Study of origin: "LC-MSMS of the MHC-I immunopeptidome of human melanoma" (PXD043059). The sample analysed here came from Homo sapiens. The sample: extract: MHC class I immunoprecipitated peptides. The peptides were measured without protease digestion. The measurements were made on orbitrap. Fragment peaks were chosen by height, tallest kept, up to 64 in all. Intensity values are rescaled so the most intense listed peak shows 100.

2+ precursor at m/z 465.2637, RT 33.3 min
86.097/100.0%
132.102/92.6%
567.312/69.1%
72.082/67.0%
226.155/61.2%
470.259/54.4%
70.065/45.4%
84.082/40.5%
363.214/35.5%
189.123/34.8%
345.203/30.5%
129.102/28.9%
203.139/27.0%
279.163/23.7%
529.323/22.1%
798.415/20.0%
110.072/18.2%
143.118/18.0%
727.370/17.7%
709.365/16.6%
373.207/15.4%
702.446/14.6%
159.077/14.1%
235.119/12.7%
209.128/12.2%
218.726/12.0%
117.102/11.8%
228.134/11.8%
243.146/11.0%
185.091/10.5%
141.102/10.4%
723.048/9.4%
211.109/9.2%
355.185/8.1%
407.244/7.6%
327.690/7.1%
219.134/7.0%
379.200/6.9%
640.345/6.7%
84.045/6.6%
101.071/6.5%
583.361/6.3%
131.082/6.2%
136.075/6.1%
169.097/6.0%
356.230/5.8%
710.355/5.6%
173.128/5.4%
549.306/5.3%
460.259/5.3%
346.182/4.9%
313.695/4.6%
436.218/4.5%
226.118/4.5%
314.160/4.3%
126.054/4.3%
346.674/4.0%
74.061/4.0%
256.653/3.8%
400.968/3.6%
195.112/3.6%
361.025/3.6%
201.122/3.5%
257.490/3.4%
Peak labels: y1 +L at 132.102, y2 +G at 189.123, y4 +PS at 373.207, y5 +P at 470.259, y6 +P at 567.312, b2 +KP at 226.155, b3 +H at 363.214, b5^2 +PP at 279.163, b6^2 +P at 327.690, y6-H2O at 549.306, b2-NH3 at 209.128, b3-H2O at 345.203, internal-PS at 185.091, internal-PP at 195.112, internal-PH at 235.119, internal-PPPS at 379.200, internal-PPPSG at 436.218, immonium P at 70.065, immonium K-NH3 at 84.082, immonium L/I at 86.097, immonium H at 110.072
Sequences that fit:
1. KPHPPPSGL, 98%
Mods: none
Error: -0.2 ppm
Share of listed intensity explained: 60%
Cleavages seen: 7 of 8
Protein match: Host cell factor 2 (HCFC2, Q9Y5Z7)
Neutral mass: 928.513 Da
Order not shown by the fragments: K1-P2